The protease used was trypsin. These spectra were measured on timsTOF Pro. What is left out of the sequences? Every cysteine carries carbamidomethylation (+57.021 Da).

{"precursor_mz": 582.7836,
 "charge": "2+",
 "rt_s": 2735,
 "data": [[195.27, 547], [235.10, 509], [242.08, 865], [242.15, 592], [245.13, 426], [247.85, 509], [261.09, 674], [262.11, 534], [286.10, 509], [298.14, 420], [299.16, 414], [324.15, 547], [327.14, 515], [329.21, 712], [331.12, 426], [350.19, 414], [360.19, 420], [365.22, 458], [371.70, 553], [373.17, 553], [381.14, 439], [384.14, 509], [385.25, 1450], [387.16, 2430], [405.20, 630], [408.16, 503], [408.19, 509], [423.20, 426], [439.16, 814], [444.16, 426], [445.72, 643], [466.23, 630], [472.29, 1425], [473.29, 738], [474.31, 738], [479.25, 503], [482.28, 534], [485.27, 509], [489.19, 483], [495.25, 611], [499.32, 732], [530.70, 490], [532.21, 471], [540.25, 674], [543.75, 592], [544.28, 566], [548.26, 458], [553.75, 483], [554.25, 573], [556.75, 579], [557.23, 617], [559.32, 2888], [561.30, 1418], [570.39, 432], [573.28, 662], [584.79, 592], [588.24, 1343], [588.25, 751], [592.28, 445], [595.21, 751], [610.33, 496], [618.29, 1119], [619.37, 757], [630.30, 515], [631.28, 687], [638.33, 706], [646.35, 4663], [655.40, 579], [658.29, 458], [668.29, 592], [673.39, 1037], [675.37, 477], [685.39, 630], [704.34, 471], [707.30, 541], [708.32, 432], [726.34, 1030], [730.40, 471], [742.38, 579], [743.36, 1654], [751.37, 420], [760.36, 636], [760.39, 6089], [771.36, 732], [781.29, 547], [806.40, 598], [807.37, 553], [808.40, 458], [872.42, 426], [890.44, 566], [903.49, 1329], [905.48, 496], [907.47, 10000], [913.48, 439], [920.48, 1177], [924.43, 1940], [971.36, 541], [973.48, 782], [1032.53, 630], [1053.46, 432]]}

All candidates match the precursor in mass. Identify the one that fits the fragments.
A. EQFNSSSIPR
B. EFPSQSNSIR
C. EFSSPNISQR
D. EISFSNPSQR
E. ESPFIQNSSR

Final answer: A, EQFNSSSIPR.

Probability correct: 99%
Labelled peaks:
907.47 y8
760.39 y7
646.35 y6
559.32 y5
387.16 b3-H2O
743.36 y7-NH3
385.25 y3
472.29 y4
588.24 b5-H2O
445.72 y8-NH3++
742.38 y7-H2O
890.44 y8-NH3
371.70 y7-H2O++